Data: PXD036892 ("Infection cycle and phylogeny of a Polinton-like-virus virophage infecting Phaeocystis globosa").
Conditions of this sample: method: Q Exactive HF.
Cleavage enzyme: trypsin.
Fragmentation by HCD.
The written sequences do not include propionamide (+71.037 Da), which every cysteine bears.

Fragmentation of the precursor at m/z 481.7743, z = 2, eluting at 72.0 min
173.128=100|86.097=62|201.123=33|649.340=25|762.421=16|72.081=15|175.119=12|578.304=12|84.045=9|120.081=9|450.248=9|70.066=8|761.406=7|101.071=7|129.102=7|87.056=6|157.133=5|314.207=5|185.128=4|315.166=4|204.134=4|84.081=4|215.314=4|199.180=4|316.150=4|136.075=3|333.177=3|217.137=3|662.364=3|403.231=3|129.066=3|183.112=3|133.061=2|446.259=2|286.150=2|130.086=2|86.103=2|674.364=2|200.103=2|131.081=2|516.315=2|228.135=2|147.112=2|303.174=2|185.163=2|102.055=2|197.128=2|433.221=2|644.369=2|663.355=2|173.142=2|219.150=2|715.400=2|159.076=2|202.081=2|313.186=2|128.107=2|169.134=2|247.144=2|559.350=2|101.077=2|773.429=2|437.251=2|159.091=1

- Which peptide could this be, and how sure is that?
  SLIAQFQR 99%

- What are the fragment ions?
  84.045 = immonium Q-17, 86.097 = immonium L/I, 101.071 = immonium Q, 120.081 = immonium F, 157.133 = internal-IA-28, 173.128 = a2, 175.119 = y1, 183.112 = b2-18, 185.128 = internal-IA, 200.103 = internal-AQ, 201.123 = b2, 286.150 = y2-17, 303.174 = y2, 313.186 = internal-IAQ, 314.207 = b3, 433.221 = y3-17, 450.248 = y3, 578.304 = y4, 649.340 = y5, 762.421 = y6